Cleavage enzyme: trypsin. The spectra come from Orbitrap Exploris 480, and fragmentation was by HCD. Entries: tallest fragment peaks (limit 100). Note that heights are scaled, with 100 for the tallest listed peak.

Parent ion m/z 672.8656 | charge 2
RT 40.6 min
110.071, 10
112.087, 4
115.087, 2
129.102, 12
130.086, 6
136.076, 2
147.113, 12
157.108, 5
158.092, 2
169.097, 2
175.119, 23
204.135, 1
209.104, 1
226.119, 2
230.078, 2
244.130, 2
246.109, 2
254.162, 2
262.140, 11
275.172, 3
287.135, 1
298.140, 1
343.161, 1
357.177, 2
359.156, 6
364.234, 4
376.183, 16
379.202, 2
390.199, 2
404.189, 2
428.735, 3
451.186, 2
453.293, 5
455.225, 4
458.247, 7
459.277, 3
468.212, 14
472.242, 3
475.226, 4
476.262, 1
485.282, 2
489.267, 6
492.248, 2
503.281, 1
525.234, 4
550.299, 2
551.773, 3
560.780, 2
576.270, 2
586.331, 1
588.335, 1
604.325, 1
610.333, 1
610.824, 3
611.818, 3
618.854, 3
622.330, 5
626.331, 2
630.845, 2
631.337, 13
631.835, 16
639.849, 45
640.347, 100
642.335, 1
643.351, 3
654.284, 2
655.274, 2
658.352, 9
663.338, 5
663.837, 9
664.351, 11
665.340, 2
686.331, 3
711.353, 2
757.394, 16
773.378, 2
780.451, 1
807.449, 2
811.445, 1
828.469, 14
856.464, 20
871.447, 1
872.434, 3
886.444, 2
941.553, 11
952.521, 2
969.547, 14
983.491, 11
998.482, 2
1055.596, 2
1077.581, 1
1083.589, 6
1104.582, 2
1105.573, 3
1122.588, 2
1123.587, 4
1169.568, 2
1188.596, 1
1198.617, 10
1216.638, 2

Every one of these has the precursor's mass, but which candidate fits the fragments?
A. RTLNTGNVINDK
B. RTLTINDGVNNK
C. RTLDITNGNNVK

Best fit: A

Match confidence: 99%
What each peak is: 147.113 [y1], 262.140 [y2], 376.183 [y3], 489.267 [y4], 588.335 [y5], 485.282 [b4], 586.331 [b5], 643.351 [b6], 757.394 [b7], 379.202 [b7²⁺], 856.464 [b8], 428.735 [b8²⁺], 969.547 [b9], 1083.589 [b10], 1198.617 [b11], 129.102 [y1-H2O], 130.086 [y1-NH3], 244.130 [y2-H2O], 359.156 [y3-NH3], 472.242 [y4-NH3], 626.331 [b6-NH3], 952.521 [b9-NH3], 828.469 [a8], 941.553 [a9], 1055.596 [a10], 664.351 [p-NH3²⁺], 343.161 [int. IND], 112.087 [immonium R-NH3]